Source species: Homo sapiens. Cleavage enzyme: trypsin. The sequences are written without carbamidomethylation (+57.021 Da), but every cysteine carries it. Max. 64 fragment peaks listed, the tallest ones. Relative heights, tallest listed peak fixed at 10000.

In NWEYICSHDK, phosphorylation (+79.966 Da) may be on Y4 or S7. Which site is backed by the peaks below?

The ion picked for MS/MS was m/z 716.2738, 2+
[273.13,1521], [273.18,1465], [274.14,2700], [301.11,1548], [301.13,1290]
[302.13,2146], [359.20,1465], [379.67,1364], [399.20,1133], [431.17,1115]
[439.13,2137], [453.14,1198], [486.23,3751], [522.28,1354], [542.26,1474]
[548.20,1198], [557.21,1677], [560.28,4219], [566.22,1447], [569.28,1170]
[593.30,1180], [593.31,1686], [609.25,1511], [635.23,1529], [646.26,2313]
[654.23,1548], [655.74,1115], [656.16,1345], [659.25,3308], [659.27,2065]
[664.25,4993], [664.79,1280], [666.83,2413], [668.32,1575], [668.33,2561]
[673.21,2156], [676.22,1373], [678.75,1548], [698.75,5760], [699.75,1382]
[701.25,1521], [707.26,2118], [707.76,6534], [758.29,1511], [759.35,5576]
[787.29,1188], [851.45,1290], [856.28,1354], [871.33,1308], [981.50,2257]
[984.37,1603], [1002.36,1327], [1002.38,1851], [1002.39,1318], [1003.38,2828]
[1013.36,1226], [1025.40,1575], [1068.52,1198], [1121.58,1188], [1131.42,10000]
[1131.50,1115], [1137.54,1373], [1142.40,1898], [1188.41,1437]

The modification must be on Y4, not on S7, to fit y4 at 486.23, y5 at 646.26 and y6 at 759.35. The peptide is NWEY[Phospho]ICSHDK, with the modification on Y4.

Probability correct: 0.99
Labelled peaks: y3 (399.20); y4 (486.23); y5 (646.26); y6 (759.35); y7 (1002.38); y8 (1131.42); y8 2+ (566.22); y9 2+ (659.25); b2 (301.13); b4 (673.21); y7-H2O (984.37); y8-H2O 2+ (557.21); b4-NH3 (656.16); a2 (273.13); prec-H2O 2+ (707.26); prec-NH3 2+ (707.76)